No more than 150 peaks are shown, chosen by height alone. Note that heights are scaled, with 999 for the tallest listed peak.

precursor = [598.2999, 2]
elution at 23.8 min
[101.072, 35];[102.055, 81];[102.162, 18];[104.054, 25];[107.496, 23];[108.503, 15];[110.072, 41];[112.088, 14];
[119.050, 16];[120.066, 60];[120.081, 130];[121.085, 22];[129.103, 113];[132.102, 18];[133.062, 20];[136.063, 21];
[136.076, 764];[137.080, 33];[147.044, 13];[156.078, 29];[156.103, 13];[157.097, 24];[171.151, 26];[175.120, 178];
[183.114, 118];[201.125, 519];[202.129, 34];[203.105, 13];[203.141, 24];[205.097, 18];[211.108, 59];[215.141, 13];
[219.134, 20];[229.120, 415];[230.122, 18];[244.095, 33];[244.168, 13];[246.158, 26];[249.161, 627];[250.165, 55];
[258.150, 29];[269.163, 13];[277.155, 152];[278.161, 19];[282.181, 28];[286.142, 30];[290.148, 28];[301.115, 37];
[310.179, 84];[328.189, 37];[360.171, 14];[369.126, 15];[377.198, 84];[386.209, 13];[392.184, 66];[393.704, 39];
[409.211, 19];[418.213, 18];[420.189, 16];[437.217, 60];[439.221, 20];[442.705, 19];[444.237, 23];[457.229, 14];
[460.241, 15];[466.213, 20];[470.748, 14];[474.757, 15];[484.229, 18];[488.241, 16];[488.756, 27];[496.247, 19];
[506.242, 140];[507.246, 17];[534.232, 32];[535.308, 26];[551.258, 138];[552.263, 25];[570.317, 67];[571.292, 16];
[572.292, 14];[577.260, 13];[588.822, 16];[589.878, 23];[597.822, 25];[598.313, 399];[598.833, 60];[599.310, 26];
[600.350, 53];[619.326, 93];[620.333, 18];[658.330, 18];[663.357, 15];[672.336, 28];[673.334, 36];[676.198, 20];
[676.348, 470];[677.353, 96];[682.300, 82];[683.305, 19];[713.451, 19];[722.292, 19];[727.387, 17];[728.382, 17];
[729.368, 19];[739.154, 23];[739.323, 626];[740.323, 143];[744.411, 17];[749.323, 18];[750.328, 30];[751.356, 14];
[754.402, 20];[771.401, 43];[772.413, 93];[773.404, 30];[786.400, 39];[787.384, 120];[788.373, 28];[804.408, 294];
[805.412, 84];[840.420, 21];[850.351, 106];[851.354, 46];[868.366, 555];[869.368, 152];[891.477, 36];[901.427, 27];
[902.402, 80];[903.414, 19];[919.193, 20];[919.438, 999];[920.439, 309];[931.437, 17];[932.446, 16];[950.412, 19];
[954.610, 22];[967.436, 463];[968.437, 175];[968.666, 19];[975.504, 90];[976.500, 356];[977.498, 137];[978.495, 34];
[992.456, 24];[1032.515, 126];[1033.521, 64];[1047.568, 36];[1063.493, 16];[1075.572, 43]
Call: YLDQGLEMAR 90%
Modifications: none; Calculated monoisotopic mass: 1194.5703 Da; Neutral mass: 1194.585 Da; Termini: one end was not made by the enzyme
Matched peaks: 919.438 y8 | 136.076 imm. Y | 249.161 a2 | 201.125 internal LD-CO | 676.348 y6 | 229.120 internal LD | 920.439 y8 13C | 804.408 y7 | 175.120 y1 | 277.155 b2 | 506.242 y4 | 1032.515 y9 | 787.384 y7-NH3 | 677.353 y6 13C | 619.326 y5 | 377.198 y3 | 805.412 y7 13C | 102.055 imm. E | 902.402 y8-NH3 | 392.184 b3 | 1033.521 y9 13C | 250.165 a2 13C | 786.400 y7-H2O | 393.704 y7-H2O++ | 301.115 internal DQG | 101.072 imm. Q | 202.129 internal LD-CO 13C | 244.095 internal DQ | 137.080 imm. Y 13C | 672.336 b6-H2O | 901.427 y8-H2O | 246.158 y2 | 104.054 imm. M | 278.161 b2 13C | 658.330 y6-H2O | 620.333 y5 13C | 230.122 internal LD 13C | 507.246 y4 13C | 360.171 y3-NH3 | 112.088 imm. R-NH3 | 577.260 b5

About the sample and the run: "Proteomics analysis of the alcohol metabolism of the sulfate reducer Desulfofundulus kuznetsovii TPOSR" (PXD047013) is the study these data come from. organism=Desulfofundulus sp. TPOSR. Sample conditions: strain: TPOSR (DSM 110707); genome: GCF_011393055.1; material: cells; time: mid-exponential phase. Peptides were generated by digestion with trypsin. The instrument was Orbitrap Exploris 480, and the fragmentation method was HCD.